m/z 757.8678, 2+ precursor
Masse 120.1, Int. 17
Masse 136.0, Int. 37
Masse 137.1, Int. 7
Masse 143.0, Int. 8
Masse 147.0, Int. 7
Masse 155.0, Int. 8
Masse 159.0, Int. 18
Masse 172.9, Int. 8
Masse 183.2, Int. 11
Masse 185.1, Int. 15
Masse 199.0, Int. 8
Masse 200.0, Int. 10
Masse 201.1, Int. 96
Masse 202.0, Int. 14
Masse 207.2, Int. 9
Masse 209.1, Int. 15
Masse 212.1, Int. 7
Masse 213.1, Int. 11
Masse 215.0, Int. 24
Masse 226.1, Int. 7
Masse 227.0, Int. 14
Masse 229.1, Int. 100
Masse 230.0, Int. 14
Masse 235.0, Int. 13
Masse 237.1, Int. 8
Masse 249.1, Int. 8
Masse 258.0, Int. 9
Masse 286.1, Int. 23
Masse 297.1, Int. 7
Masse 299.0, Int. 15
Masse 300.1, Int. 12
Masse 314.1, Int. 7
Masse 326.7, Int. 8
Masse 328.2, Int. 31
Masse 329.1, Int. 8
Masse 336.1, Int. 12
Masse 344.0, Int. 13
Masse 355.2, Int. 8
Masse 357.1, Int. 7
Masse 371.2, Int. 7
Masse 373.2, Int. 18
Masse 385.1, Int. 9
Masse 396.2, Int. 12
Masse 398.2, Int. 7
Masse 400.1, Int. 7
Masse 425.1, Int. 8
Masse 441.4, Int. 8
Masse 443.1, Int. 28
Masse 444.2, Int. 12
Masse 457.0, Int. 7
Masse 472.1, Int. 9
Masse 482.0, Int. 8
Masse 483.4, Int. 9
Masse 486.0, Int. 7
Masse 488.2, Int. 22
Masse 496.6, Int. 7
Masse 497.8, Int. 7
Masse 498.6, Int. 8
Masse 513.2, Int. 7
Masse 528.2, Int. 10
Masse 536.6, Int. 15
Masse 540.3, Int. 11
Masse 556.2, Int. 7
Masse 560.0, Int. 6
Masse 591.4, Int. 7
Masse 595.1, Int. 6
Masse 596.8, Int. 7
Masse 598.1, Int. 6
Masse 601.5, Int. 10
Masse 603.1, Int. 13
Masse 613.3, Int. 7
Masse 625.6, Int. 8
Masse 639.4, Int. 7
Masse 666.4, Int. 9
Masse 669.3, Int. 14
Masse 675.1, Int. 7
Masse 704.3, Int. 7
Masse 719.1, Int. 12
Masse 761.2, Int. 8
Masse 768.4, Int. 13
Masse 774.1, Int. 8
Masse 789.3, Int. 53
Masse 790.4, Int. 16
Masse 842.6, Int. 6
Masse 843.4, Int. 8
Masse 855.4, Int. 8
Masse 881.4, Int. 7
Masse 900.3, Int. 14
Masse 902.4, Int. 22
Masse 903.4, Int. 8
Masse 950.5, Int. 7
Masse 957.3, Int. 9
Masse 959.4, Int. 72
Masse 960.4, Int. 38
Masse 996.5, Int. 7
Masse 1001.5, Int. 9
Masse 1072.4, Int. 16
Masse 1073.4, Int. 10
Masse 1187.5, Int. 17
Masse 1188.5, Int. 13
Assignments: [(229.1, "b2"), (201.1, "a2"), (959.4, "y8"), (789.3, "y6"), (960.4, "y8 isotope"), (328.2, "b3"), (443.1, "b4"), (286.1, "y2"), (902.4, "y7"), (488.2, "y4"), (373.2, "y3"), (159.0, "imm(W)"), (1187.5, "y10"), (790.4, "y6 isotope"), (1072.4, "y9"), (1188.5, "y10 isotope"), (528.2, "a5"), (1073.4, "y9 isotope"), (155.0, "y1"), (355.2, "y3-H2O"), (425.1, "b4-H2O"), (903.4, "y7 isotope"), (212.1, "b2-NH3"), (556.2, "b5"), (613.3, "b6")]
First choice: DLVDLGIWDDSMK[Label:13C(6)15N(2)] [very strong, 99%]
PTMs: a heavy SILAC label on K13
Error: -0.2 ppm
Protein match: Ribonucleoside-diphosphate reductase large chain 2 (RNR3, P21672)
Residues: 648-660
Species: Saccharomyces cerevisiae
Measured neutral mass: 1513.721 Da
Order taken from the database: D1-L2, W8-D9

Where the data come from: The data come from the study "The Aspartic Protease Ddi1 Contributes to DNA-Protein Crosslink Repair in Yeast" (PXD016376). The specimen is from Saccharomyces cerevisiae. Sample conditions: material: chromatin fraction. The protease used was trypsin. Instrument = Orbitrap Fusion; fragmentation = HCD. Low-resolution MS/MS; allow 0.5 m/z on fragment masses.